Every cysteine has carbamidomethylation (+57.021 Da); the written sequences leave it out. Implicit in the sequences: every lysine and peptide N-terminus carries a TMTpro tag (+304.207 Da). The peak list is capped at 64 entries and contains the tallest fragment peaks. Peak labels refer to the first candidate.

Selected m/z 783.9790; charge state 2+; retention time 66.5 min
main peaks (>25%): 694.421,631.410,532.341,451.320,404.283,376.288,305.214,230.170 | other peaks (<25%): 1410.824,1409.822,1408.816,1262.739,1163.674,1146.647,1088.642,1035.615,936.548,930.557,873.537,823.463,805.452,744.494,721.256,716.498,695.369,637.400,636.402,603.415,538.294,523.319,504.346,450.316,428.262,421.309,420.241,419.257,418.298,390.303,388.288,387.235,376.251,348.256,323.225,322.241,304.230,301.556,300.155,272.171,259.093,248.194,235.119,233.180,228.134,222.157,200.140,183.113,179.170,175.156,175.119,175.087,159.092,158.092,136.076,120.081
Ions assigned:
ion	m/z
y1	451.320
y2	637.400
y3	694.421
y4	823.463
y5	936.548
y6	1035.615
y7	1163.674
b1	404.283
b2	532.341
b3	631.410
b4	744.494
b5	873.537
b6	930.557
y4-H2O	805.452
y7-NH3	1146.647
a1	376.288
a2	504.346
a3	603.415
a4	716.498
internal QV-CO	200.140
internal QV	228.134
internal LEG	300.155
imm(W)	159.092
whole tag	305.214
Interpretation: VQVLEGWK
Match probability: 99%
Lower-ranked matches: none
Calculated mass: 1565.9427 Da
Intensity explained: 69%
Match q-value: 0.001
Protein match: NAD(P)H dehydrogenase [quinone] 1 (Nqo1, P05982)
Species: Rattus norvegicus
Observed mass: 1565.943 Da

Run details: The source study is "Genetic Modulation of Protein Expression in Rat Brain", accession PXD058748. The specimen is from Rattus norvegicus. Experimental condition: material: whole brain. Peptides were generated by digestion with trypsin. Spectra were recorded on Orbitrap Fusion using HCD fragmentation.